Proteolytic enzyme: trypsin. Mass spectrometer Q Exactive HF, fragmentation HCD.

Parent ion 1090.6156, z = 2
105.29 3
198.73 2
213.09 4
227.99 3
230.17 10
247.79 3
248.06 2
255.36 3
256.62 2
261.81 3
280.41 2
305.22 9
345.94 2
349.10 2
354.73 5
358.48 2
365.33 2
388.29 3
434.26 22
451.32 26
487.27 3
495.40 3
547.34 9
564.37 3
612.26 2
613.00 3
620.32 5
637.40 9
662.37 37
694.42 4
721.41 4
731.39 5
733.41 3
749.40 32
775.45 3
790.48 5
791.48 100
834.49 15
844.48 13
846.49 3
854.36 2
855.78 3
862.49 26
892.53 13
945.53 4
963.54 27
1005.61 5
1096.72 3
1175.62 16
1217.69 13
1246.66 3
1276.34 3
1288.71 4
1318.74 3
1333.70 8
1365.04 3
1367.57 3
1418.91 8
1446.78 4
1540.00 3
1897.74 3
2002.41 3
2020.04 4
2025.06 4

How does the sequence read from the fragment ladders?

For the precursor at m/z 1090.6156 in charge state 2+, the neutral mass is 2179.217 Da.

y ladder (C-terminus first), start = water + proton (19.018):
y1 451.32: +432.30 = K(+304.21)
y2 637.40: +186.08 = W
y3 694.42: +57.02 = G
y4 791.48: +97.06 = P
y5 892.53: +101.05 = T
y6 1005.61: +113.08 = L/I
y8 1217.69: +212.08 = a gap consistent with D + P
y9 1318.74: +101.05 = T
What is left from the last y ion to MH+: 861.48 = residues not identified by this step

Take a proton (1.007) as the start and read the b series from the N-terminus:
b1 434.26: +433.25 = E with the terminal +304.21
b2 547.34: +113.08 = L/I
b3 662.37: +115.03 = D
b4 749.40: +87.03 = S
b5 862.49: +113.09 = L/I
b6 963.54: +101.05 = T
b8 1175.62: +212.08 = a gap consistent with D + P
b9 1288.71: +113.09 = L/I

From these steps alone: (tmtpro)-ELDSLT<212.08>LTPGWK(tmtpro). Mass does not tell L from I, so L stands for either.

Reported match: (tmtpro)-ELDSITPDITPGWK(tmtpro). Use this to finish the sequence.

PD accounts for the 212.08 gap (calc. 212.080).
Total: 2179.202 Da calculated, 2179.217 Da from the precursor.

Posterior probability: 0.99
Peak assignments: int PD (213.09); tag ion (305.22); b1+ (434.26); y1+ (451.32); b2+ (547.34); y2+ (637.40); b3+ (662.37); y3+ (694.42); a4+ (721.41); b4-H2O+ (731.39); b4+ (749.40); y4+ (791.48); a5+ (834.49); b5-H2O+ (844.48); b5+ (862.49); y5+ (892.53); b6-H2O+ (945.53); b6+ (963.54); y6+ (1005.61); b8+ (1175.62); y8+ (1217.69); b9+ (1288.71); y9+ (1318.74)